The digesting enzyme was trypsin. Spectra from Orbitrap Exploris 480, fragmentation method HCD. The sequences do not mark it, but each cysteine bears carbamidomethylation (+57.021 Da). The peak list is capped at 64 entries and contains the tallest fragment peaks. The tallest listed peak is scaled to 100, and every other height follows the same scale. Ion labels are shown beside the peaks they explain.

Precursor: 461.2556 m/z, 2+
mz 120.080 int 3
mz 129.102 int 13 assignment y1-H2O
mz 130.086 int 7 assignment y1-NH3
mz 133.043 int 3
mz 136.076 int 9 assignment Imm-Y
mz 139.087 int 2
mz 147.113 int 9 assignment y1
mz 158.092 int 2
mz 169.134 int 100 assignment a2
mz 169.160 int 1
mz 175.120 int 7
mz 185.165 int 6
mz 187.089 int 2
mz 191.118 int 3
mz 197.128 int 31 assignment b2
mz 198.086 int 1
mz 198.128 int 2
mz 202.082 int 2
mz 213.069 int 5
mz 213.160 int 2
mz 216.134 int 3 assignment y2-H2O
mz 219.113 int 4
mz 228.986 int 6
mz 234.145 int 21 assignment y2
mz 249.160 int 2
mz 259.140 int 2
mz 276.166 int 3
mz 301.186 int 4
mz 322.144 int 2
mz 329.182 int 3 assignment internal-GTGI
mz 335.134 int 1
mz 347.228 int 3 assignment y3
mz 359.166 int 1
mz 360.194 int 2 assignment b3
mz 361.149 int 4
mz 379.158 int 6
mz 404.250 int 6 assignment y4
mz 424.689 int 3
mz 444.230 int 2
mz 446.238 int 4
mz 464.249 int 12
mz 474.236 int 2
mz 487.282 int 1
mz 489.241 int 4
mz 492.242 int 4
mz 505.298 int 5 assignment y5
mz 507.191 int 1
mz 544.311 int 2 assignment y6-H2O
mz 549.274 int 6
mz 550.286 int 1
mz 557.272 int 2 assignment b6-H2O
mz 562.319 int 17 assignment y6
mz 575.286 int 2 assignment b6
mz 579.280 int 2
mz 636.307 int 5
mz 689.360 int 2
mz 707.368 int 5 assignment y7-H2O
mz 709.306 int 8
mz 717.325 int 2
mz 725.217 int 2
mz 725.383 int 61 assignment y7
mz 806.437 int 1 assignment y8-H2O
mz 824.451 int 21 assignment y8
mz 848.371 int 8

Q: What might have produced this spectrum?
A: PVYGTGISK 99%

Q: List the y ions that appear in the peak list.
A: y1, y2, y3, y4, y5, y6, y7 and y8.

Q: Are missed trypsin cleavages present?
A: None present.

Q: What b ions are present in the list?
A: b2, b3 and b6.